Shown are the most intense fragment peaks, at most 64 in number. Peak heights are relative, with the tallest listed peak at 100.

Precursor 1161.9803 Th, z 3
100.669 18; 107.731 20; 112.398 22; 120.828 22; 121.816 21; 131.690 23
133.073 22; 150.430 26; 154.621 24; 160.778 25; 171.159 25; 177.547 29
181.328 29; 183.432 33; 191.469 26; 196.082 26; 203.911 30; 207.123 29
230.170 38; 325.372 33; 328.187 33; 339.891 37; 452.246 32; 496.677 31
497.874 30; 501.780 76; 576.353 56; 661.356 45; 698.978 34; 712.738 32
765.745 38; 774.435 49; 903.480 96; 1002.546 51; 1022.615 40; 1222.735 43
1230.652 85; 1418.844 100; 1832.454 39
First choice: (+229.16)-IASC(+57.02)LEVLDVFLNQPHPVLSSFVLAEK(+229.16)
ID confidence: highly likely
Runners-up: none
Calculated mass: 3482.9253 Da
Share of listed intensity explained: 43%
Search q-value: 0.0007
Protein match: Fatty acid synthase (FASN, A0ABI7YDG3)
Organism: Felis catus
Precursor neutral mass: 3482.919 Da
Order not shown by the fragments: I1-C4, L8-D9, V10-H16, P17-V18, L19-S20, S21-L24, A25-K27
Identified fragments:
230.170: cleaved tag
328.187: int(VLD)
576.353: y3
661.356: b4
774.435: b5
903.480: b6
1002.546: b7
1022.615: y7
1222.735: y9
1230.652: b9
1418.844: y11

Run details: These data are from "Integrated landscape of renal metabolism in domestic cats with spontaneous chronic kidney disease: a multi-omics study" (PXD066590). The sample was taken from Felis catus. Sample conditions: material: kidney medulla. The digesting enzyme was trypsin. What were the spectra measured on? Orbitrap Fusion Lumos.